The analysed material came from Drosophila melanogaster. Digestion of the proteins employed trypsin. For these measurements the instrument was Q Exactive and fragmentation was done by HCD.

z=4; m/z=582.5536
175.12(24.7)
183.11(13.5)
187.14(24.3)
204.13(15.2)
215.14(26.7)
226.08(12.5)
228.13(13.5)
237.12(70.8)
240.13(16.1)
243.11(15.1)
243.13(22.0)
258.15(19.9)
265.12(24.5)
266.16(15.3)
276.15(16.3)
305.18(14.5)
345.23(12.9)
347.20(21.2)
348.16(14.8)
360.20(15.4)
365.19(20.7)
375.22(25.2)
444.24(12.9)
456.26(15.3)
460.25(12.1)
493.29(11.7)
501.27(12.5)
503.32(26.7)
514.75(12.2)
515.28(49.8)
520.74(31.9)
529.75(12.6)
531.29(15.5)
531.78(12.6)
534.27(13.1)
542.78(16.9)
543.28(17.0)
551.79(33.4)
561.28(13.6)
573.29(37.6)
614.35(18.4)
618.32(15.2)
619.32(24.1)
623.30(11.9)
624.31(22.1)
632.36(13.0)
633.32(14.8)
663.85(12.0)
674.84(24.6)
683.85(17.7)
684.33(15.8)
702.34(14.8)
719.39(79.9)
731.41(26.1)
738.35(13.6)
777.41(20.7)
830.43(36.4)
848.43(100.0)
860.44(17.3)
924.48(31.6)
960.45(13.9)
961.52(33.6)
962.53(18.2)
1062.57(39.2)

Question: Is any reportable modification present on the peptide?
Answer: The answer is no.

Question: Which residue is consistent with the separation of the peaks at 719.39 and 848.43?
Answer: Here the gap is 129.04, a match for glutamate (E) with its residue mass of 129.04.

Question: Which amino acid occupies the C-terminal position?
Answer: It is lysine (K).

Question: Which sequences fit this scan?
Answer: LNHKPFTYTYTIESEKVEK (confident)

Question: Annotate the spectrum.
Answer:
internal TI-CO 187.14
internal TI 215.14
b2 228.13
internal TY-CO 237.12
internal IE 243.13
y2-H2O 258.15
internal TY 265.12
internal HK 266.16
y2 276.15
y6²⁺ 360.20
b3 365.19
y3 375.22
internal SEKV 444.24
b4 493.29
b8²⁺ 501.27
y4 503.32
y9²⁺ 531.78
b9-H2O²⁺ 542.78
b9-NH3²⁺ 543.28
b9²⁺ 551.79
y5-H2O 614.35
b10-H2O²⁺ 624.31
y5 632.36
b10²⁺ 633.32
y11²⁺ 663.85
b11-H2O²⁺ 674.84
b11²⁺ 683.85
y6 719.39
y7-H2O 830.43
y7 848.43
y8 961.52
y9 1062.57